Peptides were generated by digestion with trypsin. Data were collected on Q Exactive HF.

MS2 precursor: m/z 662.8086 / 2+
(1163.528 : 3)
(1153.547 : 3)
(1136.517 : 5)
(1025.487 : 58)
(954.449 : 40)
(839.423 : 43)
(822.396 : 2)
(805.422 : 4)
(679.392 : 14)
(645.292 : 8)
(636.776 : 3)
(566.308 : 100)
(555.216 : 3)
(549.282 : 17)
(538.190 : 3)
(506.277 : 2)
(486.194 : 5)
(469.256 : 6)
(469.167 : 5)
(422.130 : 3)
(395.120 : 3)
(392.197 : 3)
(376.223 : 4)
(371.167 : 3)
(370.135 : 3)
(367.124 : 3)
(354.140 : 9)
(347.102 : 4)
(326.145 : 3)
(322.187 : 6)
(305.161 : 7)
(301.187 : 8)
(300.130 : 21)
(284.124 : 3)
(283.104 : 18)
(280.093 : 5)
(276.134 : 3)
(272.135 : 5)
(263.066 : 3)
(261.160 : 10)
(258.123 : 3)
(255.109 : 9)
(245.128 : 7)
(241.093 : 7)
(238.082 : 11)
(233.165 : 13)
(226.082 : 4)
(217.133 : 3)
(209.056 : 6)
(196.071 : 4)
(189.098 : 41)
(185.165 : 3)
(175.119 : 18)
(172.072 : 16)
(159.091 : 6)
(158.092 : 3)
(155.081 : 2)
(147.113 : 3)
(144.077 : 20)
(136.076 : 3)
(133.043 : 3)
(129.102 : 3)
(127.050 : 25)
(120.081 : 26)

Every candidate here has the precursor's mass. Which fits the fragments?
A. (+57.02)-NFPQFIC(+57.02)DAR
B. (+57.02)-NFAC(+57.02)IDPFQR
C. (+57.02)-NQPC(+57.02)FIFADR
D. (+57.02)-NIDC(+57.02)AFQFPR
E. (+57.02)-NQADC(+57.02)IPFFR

(+57.02)-NQADC(+57.02)IPFFR (E).

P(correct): 85%
Ions assigned: 566.308 -> y4; 1025.487 -> y8; 839.423 -> y6; 954.449 -> y7; 120.081 -> imm(F); 300.130 -> b2; 144.077 -> a1; 283.104 -> b2-NH3; 175.119 -> y1; 549.282 -> y4-NH3; 172.072 -> b1; 679.392 -> y5; 354.140 -> b3-NH3; 305.161 -> y2-NH3; 245.128 -> int PF; 322.187 -> y2; 469.256 -> y3; 486.194 -> b4; 469.167 -> b4-NH3; 1136.517 -> y9-NH3; 272.135 -> a2; 347.102 -> int ADC(+57.02); 217.133 -> int PF-CO; 392.197 -> int PFF; 133.043 -> imm(C(cam)); 158.092 -> y1-NH3; 1153.547 -> y9; 371.167 -> b3; 822.396 -> y6-NH3